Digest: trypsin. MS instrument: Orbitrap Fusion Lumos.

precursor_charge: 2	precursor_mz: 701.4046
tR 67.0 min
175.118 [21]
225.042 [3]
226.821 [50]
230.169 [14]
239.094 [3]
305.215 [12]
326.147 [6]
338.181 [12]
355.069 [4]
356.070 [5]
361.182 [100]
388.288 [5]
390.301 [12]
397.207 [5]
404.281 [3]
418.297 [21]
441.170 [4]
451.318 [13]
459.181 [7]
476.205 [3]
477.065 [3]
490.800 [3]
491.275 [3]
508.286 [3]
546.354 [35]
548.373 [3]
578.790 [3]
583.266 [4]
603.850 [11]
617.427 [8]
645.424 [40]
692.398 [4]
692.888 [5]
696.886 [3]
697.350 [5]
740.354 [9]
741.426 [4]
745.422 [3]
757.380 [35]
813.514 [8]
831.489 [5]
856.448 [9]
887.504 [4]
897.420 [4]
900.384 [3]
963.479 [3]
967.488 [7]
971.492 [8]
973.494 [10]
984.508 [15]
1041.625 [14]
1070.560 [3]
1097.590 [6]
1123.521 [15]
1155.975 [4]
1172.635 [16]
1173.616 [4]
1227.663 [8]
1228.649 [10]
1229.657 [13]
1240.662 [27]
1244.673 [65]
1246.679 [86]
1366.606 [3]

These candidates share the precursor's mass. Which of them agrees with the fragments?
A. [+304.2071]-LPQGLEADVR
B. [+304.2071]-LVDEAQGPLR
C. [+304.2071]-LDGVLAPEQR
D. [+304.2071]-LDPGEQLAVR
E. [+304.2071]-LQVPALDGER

Which one? E, [+304.2071]-LQVPALDGER. Tally of matched b and y ions: 4 for A, 3 for B, 3 for C, 3 for D and 11 for E.

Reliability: very high, 99%
Annotated peaks: y1 +R = 175.118, y3 +GE = 361.182, y4 +D = 476.205, y7 +PAL = 757.380, y8 +V = 856.448, y9 +Q = 984.508, b1 +[+304.2071]-L = 418.297, b2 +Q = 546.354, b3 +V = 645.424, b5 +PA = 813.514, b7 +LD = 1041.625, y4-NH3 = 459.181, y7-NH3 = 740.354, y9-NH3 = 967.488, a1 = 390.301, a3 = 617.427, precursor-H2O++ = 692.398, precursor-NH3++ = 692.888, internal PALD = 397.207, internal PALDGE = 583.266, intact tag = 305.215